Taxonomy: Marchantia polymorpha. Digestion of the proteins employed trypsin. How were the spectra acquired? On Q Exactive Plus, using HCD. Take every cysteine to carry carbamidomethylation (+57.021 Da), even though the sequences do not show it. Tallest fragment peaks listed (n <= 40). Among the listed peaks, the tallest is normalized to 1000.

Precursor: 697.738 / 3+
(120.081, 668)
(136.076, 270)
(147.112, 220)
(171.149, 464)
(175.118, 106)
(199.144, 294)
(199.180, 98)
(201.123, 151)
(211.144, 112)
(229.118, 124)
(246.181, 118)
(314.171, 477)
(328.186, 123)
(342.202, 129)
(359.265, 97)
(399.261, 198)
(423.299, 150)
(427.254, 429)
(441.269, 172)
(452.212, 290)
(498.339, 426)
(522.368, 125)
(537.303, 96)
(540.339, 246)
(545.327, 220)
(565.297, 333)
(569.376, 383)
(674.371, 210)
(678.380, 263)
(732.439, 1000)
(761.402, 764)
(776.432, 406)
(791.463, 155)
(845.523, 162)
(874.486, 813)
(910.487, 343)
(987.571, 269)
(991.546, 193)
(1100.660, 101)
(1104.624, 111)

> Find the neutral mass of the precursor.
The neutral mass is 2090.192 Da, from (m/z − 1.00728) × 3.

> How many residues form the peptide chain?
Length: 20 residues.

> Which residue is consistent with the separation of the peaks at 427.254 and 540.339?
Gap of 113.085 observed, consistent with residue mass 113.084 for leucine or isoleucine (L/I).

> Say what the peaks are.
y1+ +K = 147.112; y2+ +V = 246.181; y3+ +L = 359.265; y5+ +GE = 545.327; y6+ +E = 674.371; y7+ +S = 761.402; y8+ +I = 874.486; y9+ +I = 987.571; y10+ +L = 1100.660; y15++ = 776.432; b2+ +VV = 199.144; b3+ +D = 314.171; b4+ +I = 427.254; b5+ +L = 540.339; b10+ = 991.546; b11+ +L = 1104.624; a2+ = 171.149; a4+ = 399.261; internal-IS = 201.123; internal-LP = 211.144; internal-DI = 229.118; internal-VDI = 328.186; internal-DIL = 342.202; internal-VDIL = 441.269; internal-PAGPE = 452.212; internal-PAGPEL = 565.297

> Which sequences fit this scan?
VVDILPAGPELIISEGELVK (almost certain)
Further peaks fit a co-eluting peptide: VPIIVTGNDFSTLYAPLIR, 3+, precursor 697.06. Ions: y1+ = 175.118; b4+ = 423.299; y4+ = 498.339; b5+ = 522.368; y5+ = 569.376; y6+ = 732.439; y7+ = 845.523